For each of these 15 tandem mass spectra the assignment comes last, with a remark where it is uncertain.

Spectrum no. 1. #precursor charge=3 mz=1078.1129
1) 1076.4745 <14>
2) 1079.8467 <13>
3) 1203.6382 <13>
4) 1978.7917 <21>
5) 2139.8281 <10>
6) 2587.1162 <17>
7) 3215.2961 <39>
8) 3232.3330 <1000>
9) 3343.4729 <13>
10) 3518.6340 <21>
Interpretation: C(+57.02)PPGFTQHHTSC(+57.02)IDN(-17.03)NEC(+57.02)TSDINLC(+57.02)GSK [unlikely, 10%]; else C(+57.02)PPGFTQHHTSC(+57.02)IDNN(-17.03)EC(+57.02)TSDINLC(+57.02)GSK [unlikely, 10%]; else C(+57.02)PPGFTQHHTSC(+57.02)IDNNEC(+57.02)TSDIN(-17.03)LC(+57.02)GSK [unlikely, 5%]; else none of these [likely, 75%]
Ion assignments (best match): b17 1978.7917 | prec 3232.3330

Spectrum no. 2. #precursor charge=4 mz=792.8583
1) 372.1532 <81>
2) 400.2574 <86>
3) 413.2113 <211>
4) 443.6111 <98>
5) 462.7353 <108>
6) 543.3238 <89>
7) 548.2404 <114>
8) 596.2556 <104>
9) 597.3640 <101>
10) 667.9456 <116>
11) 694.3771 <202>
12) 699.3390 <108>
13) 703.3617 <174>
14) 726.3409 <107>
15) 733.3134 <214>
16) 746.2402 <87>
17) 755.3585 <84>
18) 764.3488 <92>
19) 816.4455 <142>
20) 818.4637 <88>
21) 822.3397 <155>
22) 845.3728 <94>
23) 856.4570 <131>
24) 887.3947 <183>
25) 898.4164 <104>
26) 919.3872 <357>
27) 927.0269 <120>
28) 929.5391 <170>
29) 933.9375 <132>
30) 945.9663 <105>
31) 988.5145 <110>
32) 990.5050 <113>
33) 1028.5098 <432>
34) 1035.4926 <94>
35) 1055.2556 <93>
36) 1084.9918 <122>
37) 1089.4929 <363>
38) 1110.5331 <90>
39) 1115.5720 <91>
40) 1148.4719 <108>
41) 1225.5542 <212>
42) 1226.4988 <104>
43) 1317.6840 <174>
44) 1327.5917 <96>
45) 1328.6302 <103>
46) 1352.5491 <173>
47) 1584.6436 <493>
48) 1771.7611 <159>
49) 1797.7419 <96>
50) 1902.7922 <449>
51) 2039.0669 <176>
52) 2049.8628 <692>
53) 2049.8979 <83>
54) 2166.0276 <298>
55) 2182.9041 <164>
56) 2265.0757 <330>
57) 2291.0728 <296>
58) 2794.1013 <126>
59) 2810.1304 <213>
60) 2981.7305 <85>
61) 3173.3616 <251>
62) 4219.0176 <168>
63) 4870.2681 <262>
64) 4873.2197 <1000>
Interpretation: LLLQENYNMFMEDAETHGIGEHNFC(+57.02)R [probable, 90%]
Ion assignments: y4 596.2556 | y7 919.3872 | y9 1089.4929 | y11 1327.5917 | y13^2+ 764.3488 | y14^3+ 548.2404 | y15 1771.7611 | y16 1902.7922 | y17 2049.8628 | b5 597.3640 | b8 988.5145 | b6-NH3 694.3771 | b7-H2O 856.4570 | QEN internal 372.1532

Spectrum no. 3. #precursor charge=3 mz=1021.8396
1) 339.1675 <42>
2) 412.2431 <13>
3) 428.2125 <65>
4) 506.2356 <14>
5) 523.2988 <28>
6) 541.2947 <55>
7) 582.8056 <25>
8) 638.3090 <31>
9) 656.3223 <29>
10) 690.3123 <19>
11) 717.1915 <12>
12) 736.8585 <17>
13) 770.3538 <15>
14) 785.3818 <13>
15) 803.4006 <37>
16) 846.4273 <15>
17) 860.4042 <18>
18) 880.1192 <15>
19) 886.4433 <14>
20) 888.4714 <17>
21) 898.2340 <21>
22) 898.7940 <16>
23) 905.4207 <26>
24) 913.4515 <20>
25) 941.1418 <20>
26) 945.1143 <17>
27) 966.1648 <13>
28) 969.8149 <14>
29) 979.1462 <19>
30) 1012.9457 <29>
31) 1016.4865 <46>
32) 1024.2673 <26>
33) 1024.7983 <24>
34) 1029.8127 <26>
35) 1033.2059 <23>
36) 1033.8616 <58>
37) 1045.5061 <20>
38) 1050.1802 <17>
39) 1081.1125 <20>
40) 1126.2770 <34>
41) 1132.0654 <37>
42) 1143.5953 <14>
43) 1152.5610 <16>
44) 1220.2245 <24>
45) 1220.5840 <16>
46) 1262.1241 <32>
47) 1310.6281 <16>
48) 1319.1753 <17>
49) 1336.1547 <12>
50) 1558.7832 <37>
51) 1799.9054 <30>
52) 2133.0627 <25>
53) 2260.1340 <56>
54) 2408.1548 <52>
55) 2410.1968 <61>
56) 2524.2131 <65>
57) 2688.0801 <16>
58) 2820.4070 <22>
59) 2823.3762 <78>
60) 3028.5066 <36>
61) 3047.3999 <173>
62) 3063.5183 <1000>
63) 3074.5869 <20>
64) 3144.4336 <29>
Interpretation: ELGGAIDFGAAYVLEQASSHIGN(+0.98)STQATVR [unlikely, 30%]; else ELGGAIDFGAAYVLEQASSHIGNSTQ(+0.98)ATVR [unlikely, 10%]; else ELGGAIDFGAAYVLEQ(+0.98)ASSHIGNSTQATVR [unlikely, 10%]; else ELGGAIDFGAAYVLEQASSHIGNSTQATVR(+0.98) [unlikely, 5%]; else none of these [possible, 45%]
Ion assignments (best match): y17 1799.9054 | y20 2133.0627 | y23 2408.1548 | y24^2+ 1262.1241 | b5 428.2125 | b6 541.2947 | b7 656.3223 | b8 803.4006 | b9 860.4042 | b4-H2O 339.1675 | b7-H2O 638.3090 | b8-H2O 785.3818 | b10-H2O 913.4515 | b27-H2O^2+ 1336.1547

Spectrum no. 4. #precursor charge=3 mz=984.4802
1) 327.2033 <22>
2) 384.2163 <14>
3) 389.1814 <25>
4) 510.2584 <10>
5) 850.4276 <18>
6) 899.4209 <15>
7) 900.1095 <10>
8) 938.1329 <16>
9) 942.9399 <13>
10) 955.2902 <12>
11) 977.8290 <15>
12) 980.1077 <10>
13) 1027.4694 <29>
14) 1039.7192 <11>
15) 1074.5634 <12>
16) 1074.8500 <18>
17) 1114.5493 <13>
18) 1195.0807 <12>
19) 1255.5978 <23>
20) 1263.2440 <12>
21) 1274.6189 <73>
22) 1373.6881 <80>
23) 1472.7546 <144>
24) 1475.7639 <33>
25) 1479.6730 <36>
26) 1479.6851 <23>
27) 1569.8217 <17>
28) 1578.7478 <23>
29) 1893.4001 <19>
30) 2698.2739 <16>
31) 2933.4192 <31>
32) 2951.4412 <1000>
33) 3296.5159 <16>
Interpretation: AALAGGTTMIIDHVVPEPESSLTEAYEK + a sodium ion in place of a proton (+21.982 Da) (site open) [possible, 40%]; else none of these [possible, 60%]
Ion assignments: y4 510.2584 | y13 1479.6851 | y14 1578.7478 | b4 327.2033 | b13 1274.6189 | b14 1373.6881 | b15 1472.7546 | b16 1569.8217 | prec 2951.4412

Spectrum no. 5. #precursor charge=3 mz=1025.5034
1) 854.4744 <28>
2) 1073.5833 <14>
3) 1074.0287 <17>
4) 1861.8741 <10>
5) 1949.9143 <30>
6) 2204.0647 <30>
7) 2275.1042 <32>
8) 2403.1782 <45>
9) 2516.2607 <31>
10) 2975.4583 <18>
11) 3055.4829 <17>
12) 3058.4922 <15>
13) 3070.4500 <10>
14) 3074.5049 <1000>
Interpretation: VN(+0.98)GTWLQAGVVSWGEGC(+57.02)AQPNRPGIYTR [likely, 80%]; else none of these [unlikely, 20%]
Ion assignments: y9 1073.5833 | y16 1861.8741 | y19^2+ 1074.0287 | y20 2204.0647 | y21 2275.1042 | y22 2403.1782 | y23 2516.2607 | y27 2975.4583 | prec 3074.5049

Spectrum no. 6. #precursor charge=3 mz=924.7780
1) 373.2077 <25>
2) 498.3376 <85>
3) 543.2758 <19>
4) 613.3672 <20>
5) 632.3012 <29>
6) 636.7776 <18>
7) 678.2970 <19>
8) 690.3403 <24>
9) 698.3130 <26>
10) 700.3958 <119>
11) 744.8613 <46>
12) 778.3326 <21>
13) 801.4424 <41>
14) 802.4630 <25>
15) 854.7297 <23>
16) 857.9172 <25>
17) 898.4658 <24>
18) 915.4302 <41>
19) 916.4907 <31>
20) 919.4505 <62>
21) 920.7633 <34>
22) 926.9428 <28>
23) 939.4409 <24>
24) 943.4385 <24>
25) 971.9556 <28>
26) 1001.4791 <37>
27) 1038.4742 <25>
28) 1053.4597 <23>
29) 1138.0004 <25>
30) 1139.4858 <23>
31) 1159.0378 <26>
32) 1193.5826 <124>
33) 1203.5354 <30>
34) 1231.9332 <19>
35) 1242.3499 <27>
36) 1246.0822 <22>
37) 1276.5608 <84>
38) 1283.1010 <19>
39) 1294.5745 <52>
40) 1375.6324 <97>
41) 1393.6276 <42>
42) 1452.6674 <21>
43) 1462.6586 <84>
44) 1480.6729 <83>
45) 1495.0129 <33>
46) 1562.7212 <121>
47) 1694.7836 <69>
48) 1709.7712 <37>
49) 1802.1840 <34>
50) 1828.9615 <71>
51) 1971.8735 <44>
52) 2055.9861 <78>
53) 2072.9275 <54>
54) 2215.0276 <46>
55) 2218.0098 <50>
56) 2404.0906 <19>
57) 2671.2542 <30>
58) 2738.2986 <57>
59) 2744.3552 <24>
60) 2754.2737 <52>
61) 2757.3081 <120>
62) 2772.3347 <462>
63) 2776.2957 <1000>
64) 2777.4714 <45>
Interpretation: IQGMEHLEN(+0.98)GPSVSVDYNTSDPLIR [probable, 90%]
Ion assignments: y4 498.3376 | y5 613.3672 | y6 700.3958 | y7 801.4424 | y10 1193.5826 | y12^2+ 690.3403 | b9 1053.4597 | b12 1294.5745 | b13 1393.6276 | b14 1480.6729 | b16 1694.7836 | b18 1971.8735 | b19 2072.9275 | b21^2+ 1138.0004 | y8-NH3 898.4658 | b6-H2O 678.2970 | b12-H2O 1276.5608 | b13-H2O 1375.6324 | b14-H2O 1462.6586 | b15-NH3 1562.7212 | SVSV internal 373.2077

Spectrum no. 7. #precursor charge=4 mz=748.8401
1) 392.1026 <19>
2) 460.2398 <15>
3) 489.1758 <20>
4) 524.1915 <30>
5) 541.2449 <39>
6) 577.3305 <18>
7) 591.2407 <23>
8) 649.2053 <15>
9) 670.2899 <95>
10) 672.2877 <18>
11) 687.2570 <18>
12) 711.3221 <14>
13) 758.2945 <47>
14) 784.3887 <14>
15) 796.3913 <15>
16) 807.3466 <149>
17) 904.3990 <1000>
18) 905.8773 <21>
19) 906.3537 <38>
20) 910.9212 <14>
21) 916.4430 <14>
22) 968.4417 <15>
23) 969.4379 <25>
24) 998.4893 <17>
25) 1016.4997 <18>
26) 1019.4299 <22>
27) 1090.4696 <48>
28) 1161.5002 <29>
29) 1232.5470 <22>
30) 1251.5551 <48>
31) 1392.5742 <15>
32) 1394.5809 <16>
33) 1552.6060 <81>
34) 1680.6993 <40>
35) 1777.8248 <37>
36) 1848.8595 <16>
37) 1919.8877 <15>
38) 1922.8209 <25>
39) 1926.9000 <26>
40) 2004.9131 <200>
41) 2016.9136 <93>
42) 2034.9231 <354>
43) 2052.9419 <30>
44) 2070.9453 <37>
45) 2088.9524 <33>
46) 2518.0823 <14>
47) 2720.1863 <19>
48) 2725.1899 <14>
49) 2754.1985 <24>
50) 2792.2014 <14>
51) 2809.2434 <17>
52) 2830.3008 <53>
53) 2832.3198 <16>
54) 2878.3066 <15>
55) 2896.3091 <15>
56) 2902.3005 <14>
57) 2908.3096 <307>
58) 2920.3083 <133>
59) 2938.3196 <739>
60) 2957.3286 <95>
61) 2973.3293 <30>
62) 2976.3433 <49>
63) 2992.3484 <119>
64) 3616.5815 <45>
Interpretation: LAK(+162.05)TYETTLEKC(+57.02)C(+57.02)AAADPHEC(+57.02)YAK [likely, 75%]; else none of these [unlikely, 25%]
Ion assignments: y4 541.2449 | y5 670.2899 | y6 807.3466 | y7 904.3990 | y8 1019.4299 | y9 1090.4696 | y10 1161.5002 | y11 1232.5470 | y12 1392.5742 | y13 1552.6060 | y14 1680.6993 | y16 1922.8209 | y21 2518.0823 | b14^2+ 916.4430 | b17 2088.9524 | b17-H2O 2070.9453 | prec 2992.3484 | PHEC(+57.02) internal 524.1915 | PHEC(+57.02)Y internal 687.2570 | PHEC(+57.02)YA internal 758.2945

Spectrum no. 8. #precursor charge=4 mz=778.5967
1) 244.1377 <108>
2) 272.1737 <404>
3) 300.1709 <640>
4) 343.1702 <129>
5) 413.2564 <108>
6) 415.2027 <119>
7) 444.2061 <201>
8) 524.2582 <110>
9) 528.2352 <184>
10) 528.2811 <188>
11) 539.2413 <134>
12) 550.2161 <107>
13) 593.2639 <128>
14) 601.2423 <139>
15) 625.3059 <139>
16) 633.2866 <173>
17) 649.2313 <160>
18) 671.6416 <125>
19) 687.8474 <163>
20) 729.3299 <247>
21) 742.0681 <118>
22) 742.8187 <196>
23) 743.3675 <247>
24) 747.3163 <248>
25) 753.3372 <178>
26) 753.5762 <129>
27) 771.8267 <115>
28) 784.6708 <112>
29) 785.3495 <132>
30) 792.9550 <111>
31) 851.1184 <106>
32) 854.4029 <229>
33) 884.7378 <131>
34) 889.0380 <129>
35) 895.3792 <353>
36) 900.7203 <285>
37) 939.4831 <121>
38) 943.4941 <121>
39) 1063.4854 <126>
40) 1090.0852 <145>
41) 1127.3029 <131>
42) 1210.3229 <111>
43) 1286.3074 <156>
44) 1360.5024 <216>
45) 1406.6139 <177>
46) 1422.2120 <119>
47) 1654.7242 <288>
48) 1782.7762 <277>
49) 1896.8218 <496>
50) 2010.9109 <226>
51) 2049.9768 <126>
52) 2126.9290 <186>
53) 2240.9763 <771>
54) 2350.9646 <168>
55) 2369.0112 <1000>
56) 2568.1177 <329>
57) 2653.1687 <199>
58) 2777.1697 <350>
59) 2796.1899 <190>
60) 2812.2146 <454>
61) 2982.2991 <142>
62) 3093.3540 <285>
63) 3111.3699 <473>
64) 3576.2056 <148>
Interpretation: LWLDNTEN(+0.98)DLNQGDDHGFSPLHWAC(+57.02)R [possible, 55%]; else LWLDNTENDLN(+0.98)QGDDHGFSPLHWAC(+57.02)R [unlikely, 25%]; else none of these [unlikely, 20%]
Ion assignments (best match): y5 729.3299 | y14 1654.7242 | y15 1782.7762 | y16 1896.8218 | y19^3+ 747.3163 | y20 2369.0112 | y24 2812.2146 | y24^2+ 1406.6139 | b2 300.1709 | b3 413.2564 | b4 528.2811 | b6 743.3675 | b24 2777.1697 | y20-H2O 2350.9646 | b5-NH3 625.3059 | b7-H2O 854.4029 | a2 272.1737 | prec 3111.3699 | LDNT internal 444.2061

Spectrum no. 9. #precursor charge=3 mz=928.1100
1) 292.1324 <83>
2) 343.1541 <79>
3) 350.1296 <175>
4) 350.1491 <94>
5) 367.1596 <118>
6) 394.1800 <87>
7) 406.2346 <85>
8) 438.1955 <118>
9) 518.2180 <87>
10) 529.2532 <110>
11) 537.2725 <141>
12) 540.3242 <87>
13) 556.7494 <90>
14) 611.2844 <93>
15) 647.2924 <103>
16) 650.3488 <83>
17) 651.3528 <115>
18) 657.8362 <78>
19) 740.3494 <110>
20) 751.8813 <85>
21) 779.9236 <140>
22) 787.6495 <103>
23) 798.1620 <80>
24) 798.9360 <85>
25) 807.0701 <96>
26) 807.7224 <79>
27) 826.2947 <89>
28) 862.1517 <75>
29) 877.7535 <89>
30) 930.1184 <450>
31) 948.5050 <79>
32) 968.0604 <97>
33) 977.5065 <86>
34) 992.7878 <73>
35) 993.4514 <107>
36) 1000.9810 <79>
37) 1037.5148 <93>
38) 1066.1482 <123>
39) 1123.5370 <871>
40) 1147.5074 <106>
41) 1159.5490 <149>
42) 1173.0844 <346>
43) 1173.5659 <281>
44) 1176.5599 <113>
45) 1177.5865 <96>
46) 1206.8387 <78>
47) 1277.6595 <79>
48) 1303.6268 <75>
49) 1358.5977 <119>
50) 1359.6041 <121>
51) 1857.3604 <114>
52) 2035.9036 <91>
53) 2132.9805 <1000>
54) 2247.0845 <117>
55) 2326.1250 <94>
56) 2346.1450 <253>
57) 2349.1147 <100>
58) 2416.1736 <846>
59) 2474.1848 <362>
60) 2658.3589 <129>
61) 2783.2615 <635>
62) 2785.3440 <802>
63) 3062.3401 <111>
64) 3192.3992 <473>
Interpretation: FGAFHSPALEDADFDGKPMVLVAGQY [probable, 90%]
Ion assignments: y3 367.1596 | y4 438.1955 | y5 537.2725 | y6 650.3488 | y9 977.5065 | y12 1277.6595 | b6 647.2924 | b10^2+ 529.2532 | b13 1358.5977 | b20 2132.9805 | b21^2+ 1123.5370 | b22^2+ 1173.0844 | b23 2416.1736 | y3-NH3 350.1296 | PMVLV internal 540.3242 | b13 M+1 1359.6041

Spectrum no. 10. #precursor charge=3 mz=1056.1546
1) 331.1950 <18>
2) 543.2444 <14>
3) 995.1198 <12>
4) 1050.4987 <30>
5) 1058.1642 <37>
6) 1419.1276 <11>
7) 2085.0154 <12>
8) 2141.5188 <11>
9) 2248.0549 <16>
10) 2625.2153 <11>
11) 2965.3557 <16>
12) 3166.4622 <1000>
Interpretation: SPQETYD(-18.01)VYC(+57.02)YVDHLDGDVFHLTVPSK [unlikely, 10%]; else SPQETYDVYC(+57.02)YVD(-18.01)HLDGDVFHLTVPSK [unlikely, 10%]; else SPQETYDVYC(+57.02)YVDHLD(-18.01)GDVFHLTVPSK [unlikely, 10%]; else SPQETYDVYC(+57.02)YVDHLDGD(-18.01)VFHLTVPSK [unlikely, 10%]; else none of these [possible, 60%]
Ion assignments (best match): y3 331.1950 | b5 543.2444 | y18-NH3 2085.0154 | y19-NH3 2248.0549 | y24-NH3^2+ 1419.1276 | y25-NH3 2965.3557 | prec-NH3^3+ 1050.4987 | prec 3166.4622

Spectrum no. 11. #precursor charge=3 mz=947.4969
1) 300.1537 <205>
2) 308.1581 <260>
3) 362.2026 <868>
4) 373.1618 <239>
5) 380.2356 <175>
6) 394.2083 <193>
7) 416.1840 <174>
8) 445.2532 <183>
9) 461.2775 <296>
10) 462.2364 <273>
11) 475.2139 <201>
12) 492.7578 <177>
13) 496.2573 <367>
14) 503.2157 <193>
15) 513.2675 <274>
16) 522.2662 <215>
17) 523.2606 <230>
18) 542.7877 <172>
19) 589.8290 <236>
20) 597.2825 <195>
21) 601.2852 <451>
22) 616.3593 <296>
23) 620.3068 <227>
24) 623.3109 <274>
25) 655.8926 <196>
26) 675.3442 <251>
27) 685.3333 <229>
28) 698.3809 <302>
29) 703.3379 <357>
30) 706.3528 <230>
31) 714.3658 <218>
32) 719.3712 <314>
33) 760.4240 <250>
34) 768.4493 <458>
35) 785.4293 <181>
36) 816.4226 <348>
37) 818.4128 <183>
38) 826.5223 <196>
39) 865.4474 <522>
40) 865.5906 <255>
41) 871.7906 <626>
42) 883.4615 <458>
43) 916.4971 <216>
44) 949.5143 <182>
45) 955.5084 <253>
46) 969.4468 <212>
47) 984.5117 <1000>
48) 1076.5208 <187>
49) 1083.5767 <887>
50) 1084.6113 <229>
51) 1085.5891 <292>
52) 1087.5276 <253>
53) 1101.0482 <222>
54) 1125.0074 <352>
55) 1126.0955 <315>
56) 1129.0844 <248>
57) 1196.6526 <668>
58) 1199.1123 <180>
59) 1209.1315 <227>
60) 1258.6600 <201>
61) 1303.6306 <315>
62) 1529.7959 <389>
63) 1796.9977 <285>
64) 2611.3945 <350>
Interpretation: unassigned

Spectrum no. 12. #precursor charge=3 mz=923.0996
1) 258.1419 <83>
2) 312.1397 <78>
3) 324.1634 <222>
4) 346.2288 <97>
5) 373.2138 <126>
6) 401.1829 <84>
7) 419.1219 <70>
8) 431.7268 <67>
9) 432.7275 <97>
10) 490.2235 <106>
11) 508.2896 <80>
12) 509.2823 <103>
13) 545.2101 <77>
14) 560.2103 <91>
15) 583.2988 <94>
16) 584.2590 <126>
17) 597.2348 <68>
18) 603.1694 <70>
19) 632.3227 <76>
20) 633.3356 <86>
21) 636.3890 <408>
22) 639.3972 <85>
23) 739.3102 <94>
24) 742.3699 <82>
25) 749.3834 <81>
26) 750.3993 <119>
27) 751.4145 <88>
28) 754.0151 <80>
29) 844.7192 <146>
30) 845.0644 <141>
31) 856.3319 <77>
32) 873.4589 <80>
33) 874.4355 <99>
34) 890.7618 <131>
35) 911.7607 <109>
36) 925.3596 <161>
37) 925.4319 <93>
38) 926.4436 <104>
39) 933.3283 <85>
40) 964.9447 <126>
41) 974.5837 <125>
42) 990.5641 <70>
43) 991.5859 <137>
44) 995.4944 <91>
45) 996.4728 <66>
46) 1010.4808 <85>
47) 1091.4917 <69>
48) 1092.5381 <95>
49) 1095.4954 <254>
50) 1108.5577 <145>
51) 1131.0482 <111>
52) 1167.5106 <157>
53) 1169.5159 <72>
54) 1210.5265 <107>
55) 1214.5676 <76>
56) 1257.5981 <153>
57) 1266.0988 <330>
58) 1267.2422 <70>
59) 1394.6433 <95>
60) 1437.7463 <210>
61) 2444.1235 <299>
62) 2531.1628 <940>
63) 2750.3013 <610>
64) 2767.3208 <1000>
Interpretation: VHSPSGALEEC(+57.02)YVTEIDQ(+0.98)DKYAVR [probable, 90%]
Ion assignments: y4 508.2896 | y5 636.3890 | y6 751.4145 | y8 995.4944 | y9 1108.5577 | y12 1437.7463 | y21 2444.1235 | y22 2531.1628 | y22^2+ 1266.0988 | b3 324.1634 | b8 749.3834 | b11 1167.5106 | b11^2+ 584.2590 | y7-H2O^2+ 431.7268 | EEC(+57.02) internal 419.1219

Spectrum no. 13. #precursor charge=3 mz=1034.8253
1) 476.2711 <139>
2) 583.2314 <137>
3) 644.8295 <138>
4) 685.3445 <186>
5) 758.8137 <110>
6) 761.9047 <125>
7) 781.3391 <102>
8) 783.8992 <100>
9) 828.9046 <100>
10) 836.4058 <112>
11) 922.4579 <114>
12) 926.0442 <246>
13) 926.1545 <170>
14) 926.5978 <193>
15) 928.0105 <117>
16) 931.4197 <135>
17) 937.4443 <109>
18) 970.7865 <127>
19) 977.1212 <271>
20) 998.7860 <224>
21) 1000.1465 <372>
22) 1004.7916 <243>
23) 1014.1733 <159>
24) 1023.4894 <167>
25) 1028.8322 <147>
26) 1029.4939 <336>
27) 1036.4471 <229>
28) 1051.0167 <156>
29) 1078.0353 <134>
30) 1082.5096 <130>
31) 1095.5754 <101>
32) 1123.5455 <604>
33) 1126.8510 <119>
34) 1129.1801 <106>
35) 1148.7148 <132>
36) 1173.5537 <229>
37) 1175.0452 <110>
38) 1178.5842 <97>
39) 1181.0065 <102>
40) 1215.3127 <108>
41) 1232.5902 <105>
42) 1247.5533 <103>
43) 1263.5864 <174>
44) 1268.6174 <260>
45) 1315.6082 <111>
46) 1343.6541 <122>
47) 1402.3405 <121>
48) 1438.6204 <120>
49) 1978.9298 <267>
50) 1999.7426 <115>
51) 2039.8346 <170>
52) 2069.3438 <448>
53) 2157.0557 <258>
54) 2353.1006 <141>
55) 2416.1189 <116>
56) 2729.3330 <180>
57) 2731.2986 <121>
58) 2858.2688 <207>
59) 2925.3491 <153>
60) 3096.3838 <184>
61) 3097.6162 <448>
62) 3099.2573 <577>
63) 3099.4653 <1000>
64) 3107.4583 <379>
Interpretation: VITN(+0.98)QYNNPAGLYSSENISNFNNALESK [unlikely, 25%]; else VITNQYN(+0.98)NPAGLYSSENISNFNNALESK [unlikely, 15%]; else VITNQYNN(+0.98)PAGLYSSENISNFNNALESK [unlikely, 10%]; else VITNQ(+0.98)YNNPAGLYSSENISNFNNALESK [unlikely, 5%]; else none of these [possible, 45%]
Ion assignments (best match): y4 476.2711 | y8 922.4579 | y10 1123.5455 | y19^2+ 1029.4939 | y20^2+ 1078.0353 | b11 1173.5537 | b8-NH3 931.4197 | b12-H2O 1268.6174 | prec-H2O^3+ 1028.8322

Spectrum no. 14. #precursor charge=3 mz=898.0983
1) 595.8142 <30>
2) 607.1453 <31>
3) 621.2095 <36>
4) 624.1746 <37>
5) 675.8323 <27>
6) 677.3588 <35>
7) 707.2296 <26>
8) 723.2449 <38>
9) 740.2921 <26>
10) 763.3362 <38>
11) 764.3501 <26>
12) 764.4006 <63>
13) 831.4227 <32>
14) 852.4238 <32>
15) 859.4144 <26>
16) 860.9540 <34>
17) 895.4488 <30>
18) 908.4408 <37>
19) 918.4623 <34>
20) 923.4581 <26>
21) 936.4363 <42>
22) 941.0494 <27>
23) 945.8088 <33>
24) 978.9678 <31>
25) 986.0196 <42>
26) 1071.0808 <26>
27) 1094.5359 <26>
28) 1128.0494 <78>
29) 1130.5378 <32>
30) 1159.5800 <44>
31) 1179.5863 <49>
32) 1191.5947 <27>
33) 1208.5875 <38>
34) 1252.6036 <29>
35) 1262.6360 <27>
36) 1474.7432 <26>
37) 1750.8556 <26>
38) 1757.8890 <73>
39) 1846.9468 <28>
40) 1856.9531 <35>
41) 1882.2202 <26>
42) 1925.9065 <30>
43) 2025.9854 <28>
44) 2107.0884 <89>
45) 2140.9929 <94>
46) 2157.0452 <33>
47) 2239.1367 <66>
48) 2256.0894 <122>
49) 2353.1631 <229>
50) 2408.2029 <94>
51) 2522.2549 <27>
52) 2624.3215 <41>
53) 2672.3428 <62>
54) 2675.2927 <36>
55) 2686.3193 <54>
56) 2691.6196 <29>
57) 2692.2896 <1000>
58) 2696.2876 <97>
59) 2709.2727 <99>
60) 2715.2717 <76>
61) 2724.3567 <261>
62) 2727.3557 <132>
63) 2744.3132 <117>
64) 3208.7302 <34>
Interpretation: C(+119.00)SNEAVLVATFHPTDPTVLITC(+57.02)GK [unlikely, 35%]; else none of these [likely, 65%]
Ion assignments: y16 1757.8890 | y17 1856.9531 | b5 624.1746 | b6 723.2449 | b5-NH3 607.1453 | prec 2692.2896

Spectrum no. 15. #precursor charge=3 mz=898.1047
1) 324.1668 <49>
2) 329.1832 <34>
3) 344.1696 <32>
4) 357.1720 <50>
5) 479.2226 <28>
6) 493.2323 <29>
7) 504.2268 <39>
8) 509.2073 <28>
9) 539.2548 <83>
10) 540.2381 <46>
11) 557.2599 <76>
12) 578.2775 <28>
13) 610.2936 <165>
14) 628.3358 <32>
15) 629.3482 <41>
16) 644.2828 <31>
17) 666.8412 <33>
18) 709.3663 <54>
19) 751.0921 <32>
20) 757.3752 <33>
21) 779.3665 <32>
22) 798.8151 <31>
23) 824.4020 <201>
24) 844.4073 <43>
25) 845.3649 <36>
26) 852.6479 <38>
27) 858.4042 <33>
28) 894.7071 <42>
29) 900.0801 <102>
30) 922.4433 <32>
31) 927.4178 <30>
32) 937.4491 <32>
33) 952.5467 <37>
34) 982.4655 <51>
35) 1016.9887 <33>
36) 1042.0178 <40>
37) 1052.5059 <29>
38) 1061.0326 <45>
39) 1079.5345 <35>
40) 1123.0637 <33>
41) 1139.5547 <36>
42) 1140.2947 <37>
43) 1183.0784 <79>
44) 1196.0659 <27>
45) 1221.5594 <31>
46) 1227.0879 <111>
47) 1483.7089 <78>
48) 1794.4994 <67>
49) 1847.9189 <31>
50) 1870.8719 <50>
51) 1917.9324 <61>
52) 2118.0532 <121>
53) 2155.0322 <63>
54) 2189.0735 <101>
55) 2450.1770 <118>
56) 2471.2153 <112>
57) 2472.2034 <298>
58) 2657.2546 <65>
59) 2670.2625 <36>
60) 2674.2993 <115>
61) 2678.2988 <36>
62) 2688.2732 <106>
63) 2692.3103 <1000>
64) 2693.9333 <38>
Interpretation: IESSSASLANGHTLDLNC(+57.02)LVASQAPH [probable, 90%]
Ion assignments: y3 324.1668 | y5 539.2548 | y6 610.2936 | y7 709.3663 | y9 982.4655 | y18 1917.9324 | y20 2118.0532 | y21 2189.0735 | y24 2450.1770 | b5 504.2268 | b15 1483.7089 | b18 1870.8719 | b20^2+ 1042.0178 | y16-NH3^2+ 858.4042 | b6-H2O 557.2599 | b7-H2O 644.2828 | b8-H2O 757.3752 | b18-NH3^2+ 927.4178 | prec 2692.3103

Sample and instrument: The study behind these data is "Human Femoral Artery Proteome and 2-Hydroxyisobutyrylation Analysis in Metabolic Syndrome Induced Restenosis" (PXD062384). The sample comes from Homo sapiens. Protease for the digest: trypsin. Measured on timsTOF Pro. Fragments with a clear isotope pattern were recalculated as singly charged ions.